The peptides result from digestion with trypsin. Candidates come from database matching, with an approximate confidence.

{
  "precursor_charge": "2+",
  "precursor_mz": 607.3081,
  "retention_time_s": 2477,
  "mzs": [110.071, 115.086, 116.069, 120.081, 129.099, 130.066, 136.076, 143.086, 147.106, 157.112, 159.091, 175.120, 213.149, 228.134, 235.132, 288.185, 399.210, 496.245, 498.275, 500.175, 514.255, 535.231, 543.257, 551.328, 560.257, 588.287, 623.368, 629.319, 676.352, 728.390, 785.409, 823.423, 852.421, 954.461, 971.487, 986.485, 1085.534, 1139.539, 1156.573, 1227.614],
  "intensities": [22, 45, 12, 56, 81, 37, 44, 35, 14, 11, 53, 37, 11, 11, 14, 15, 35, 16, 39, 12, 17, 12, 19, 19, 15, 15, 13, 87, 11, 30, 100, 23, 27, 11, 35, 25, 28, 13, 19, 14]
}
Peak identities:
120.081 immonium F
136.076 immonium Y
228.134 b3
676.352 y6
823.423 y7
986.485 y8
1085.534 y9
1156.573 y10
Candidates, best first:
* GAVYFDIDSVK - almost certain
Modified residues: none
Formula: C56H84N12O18
Calculated monoisotopic mass: 1212.6027 Da
Intensity explained: 19%
Cleavages seen: 5 of 10
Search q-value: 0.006